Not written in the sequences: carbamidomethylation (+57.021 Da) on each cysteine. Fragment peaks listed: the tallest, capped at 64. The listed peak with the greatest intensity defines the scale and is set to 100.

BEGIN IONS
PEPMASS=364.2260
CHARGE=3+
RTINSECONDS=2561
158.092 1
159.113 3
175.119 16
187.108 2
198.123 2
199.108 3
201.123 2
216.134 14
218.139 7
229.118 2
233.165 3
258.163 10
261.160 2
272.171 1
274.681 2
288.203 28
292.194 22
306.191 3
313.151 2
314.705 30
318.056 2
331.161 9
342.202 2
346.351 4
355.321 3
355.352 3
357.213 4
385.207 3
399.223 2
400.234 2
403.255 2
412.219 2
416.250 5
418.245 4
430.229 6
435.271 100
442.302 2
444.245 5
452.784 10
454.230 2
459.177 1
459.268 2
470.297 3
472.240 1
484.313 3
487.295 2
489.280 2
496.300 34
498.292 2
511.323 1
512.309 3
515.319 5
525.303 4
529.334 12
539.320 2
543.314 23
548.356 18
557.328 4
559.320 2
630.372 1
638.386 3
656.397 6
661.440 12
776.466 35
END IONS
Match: VSKDLLFLR [0.99]
Modified residues: none | Explained intensity: 73% | Backbone bonds with an ion: 8 of 8 | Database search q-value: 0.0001 | Source protein: Ribosomal protein RPL27 (TGRH88_068330, A0A7J6K221) | Species: Toxoplasma gondii
What each peak is:
158.092 → y1-NH3
159.113 → a2
175.119 → y1
187.108 → b2
198.123 → int SK-H2O
201.123 → int DL-CO
216.134 → int SK
218.139 → y3++
229.118 → int DL
233.165 → int LF-CO
261.160 → int LF
274.681 → y4++
288.203 → y2
313.151 → int SKD-H2O
331.161 → int SKD
342.202 → int DLL
357.213 → int KDL
412.219 → b4-H2O
418.245 → y3-NH3
430.229 → b4
435.271 → y3
444.245 → int SKDL
452.784 → y7++
470.297 → int KDLL
487.295 → y8-H2O++
496.300 → y8++
515.319 → a5
525.303 → b5-H2O
543.314 → b5
548.356 → y4
638.386 → b6-H2O
656.397 → b6
661.440 → y5
776.466 → y6

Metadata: This one is from Toxoplasma gondii ME49. Sample details: extract: streptavidin enrichment of biotinylated proteins, in-gel tryptic digest. Proteins were digested with trypsin.